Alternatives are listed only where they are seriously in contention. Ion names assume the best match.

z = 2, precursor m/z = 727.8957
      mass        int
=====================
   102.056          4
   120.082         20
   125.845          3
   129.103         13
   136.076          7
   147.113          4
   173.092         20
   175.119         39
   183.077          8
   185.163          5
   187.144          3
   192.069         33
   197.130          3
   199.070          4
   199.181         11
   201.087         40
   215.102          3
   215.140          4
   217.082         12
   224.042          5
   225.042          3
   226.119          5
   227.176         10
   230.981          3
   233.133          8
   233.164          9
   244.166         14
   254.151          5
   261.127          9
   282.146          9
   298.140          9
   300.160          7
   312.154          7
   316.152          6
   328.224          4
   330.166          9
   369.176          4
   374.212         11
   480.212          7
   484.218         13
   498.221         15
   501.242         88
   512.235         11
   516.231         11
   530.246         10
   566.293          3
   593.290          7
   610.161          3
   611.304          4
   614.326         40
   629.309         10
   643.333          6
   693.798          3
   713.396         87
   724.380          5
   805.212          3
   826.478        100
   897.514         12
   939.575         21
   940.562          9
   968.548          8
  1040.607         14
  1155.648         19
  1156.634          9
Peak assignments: {"y1+": 175.119, "y4+": 501.242, "y5+": 614.326, "y6+": 713.396, "y7+": 826.478, "y9+": 1040.607, "y10+": 1155.648, "b2+": 201.087, "b3+": 300.160, "b5+": 516.231, "b6+": 629.309, "y4-NH3+": 484.218, "b2-H2O+": 183.077, "b3-H2O+": 282.146, "b5-H2O+": 498.221, "b6-H2O+": 611.304, "a1+": 102.056, "a2+": 173.092, "internal TL-CO": 187.144, "internal TL-H2O": 197.130, "internal DT-H2O": 199.070, "internal LI-CO": 199.181, "internal VD": 215.102, "internal TL": 215.140, "internal DT": 217.082, "internal LI": 227.176, "internal VDT-H2O": 298.140, "internal DTL-H2O": 312.154, "internal VDT": 316.152, "internal TLI": 328.224, "internal DTL": 330.166}
Candidate: EAVDTLIVIPNDR, probability 99%
Monoisotopic mass: 1453.7777 Da
Matched intensity: 69%
Cleavages seen: 9 of 12
Observed mass: 1453.777 Da
Order taken from the database: E1-A2, P10-D12

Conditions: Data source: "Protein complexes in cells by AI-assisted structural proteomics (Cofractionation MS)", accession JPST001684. Sample: Bacillus subtilis subsp. subtilis str. 168. The digesting enzyme was trypsin. Tandem mass spectra were obtained on Q Exactive.